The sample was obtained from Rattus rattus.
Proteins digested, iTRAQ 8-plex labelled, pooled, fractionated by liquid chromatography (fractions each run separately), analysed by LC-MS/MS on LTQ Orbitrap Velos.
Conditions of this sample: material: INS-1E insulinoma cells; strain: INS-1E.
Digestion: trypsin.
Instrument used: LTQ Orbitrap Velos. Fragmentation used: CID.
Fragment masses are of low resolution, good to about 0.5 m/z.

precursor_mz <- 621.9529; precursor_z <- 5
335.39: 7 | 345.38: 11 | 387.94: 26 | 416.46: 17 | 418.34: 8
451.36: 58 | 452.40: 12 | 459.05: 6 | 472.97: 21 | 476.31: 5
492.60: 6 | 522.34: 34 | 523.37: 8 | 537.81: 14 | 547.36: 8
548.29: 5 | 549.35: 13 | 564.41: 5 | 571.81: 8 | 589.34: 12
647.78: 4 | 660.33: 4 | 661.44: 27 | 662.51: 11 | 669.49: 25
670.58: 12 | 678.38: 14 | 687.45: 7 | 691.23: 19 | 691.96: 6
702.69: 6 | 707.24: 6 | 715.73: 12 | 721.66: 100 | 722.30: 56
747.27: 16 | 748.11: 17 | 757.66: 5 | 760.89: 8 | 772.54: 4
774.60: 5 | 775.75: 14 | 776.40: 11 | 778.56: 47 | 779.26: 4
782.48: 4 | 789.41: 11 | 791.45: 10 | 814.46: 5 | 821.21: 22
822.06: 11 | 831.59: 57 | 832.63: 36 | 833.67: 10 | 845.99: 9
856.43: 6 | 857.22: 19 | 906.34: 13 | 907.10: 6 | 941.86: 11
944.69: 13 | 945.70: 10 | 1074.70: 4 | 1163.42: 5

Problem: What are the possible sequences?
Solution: [iTRAQ8plex]-LENLGIPEEELLRQQQELFAK[iTRAQ8plex], probability 99%

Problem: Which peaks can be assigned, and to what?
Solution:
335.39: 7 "y3^2" | 345.38: 11 "?" | 387.94: 26 "b4^2" | 416.46: 17 "b5^2" | 418.34: 8 "b1"
451.36: 58 "y1" | 452.40: 12 "y1 isotope" | 459.05: 6 "?" | 472.97: 21 "b6^2" | 476.31: 5 "?"
492.60: 6 "?" | 522.34: 34 "y2" | 523.37: 8 "y2 isotope" | 537.81: 14 "?" | 547.36: 8 "b2"
548.29: 5 "?" | 549.35: 13 "?" | 564.41: 5 "?" | 571.81: 8 "?" | 589.34: 12 "?"
647.78: 4 "?" | 660.33: 4 "?" | 661.44: 27 "b3" | 662.51: 11 "b3 isotope" | 669.49: 25 "y3"
670.58: 12 "y3 isotope" | 678.38: 14 "?" | 687.45: 7 "?" | 691.23: 19 "?" | 691.96: 6 "?"
702.69: 6 "?" | 707.24: 6 "?" | 715.73: 12 "?" | 721.66: 100 "y15^3" | 722.30: 56 "?"
747.27: 16 "?" | 748.11: 17 "?" | 757.66: 5 "?" | 760.89: 8 "?" | 772.54: 4 "?"
774.60: 5 "b4" | 775.75: 14 "?" | 776.40: 11 "?" | 778.56: 47 "y17^3" | 779.26: 4 "?"
782.48: 4 "y4" | 789.41: 11 "?" | 791.45: 10 "?" | 814.46: 5 "b5-17" | 821.21: 22 "?"
822.06: 11 "?" | 831.59: 57 "b5" | 832.63: 36 "b5 isotope" | 833.67: 10 "?" | 845.99: 9 "?"
856.43: 6 "?" | 857.22: 19 "?" | 906.34: 13 "b13^2" | 907.10: 6 "?" | 941.86: 11 "?"
944.69: 13 "b6" | 945.70: 10 "b6 isotope" | 1074.70: 4 "?" | 1163.42: 5 "?"

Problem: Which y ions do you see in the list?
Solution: y1, y2, y3, y4, y15 and y17.

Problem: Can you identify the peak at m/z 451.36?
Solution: m/z 451.36: y1, the last residue (K), charge 1+.